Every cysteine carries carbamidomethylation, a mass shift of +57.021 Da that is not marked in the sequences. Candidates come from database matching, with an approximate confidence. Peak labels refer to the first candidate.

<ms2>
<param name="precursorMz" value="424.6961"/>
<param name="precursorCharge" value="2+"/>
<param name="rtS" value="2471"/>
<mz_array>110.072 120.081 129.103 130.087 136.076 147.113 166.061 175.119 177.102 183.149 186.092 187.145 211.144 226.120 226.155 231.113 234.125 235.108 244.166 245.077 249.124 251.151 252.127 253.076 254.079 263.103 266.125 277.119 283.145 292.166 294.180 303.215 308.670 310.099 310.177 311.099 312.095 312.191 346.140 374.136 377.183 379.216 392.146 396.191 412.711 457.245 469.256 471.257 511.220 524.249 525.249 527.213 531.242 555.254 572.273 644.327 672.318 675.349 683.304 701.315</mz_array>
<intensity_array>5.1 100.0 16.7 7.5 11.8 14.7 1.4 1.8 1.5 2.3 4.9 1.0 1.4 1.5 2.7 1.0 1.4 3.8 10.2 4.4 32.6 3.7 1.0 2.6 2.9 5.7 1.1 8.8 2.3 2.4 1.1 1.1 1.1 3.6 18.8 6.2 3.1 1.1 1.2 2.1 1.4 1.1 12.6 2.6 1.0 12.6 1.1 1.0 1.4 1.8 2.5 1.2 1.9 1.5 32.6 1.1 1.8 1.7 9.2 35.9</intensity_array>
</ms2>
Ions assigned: 147.11 y1, 310.18 y2, 457.25 y3, 572.27 y4, 701.32 y5, 277.12 b2, 392.15 b3, 129.10 y1-H2O, 130.09 y1-NH3, 292.17 y2-H2O, 683.30 y5-H2O, 374.14 b3-H2O, 249.12 a2, 235.11 internal DF-CO, 245.08 internal ED, 263.10 internal DF, 120.08 imm. F, 136.08 imm. Y
Sequence: FEDFYK, high, 98%
Modified residues: none; Elemental formula: C42H53N7O12; Mass error: +2.9 ppm; Explained intensity: 78%; From protein: Partitioning defective 6 homolog gamma (PARD6G, Q9BYG4); Taxon: Homo sapiens; Measured neutral mass: 847.378 Da

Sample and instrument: The biological source of the sample is Homo sapiens. The sample was digested using trypsin. The technique used to fragment the peptides was HCD.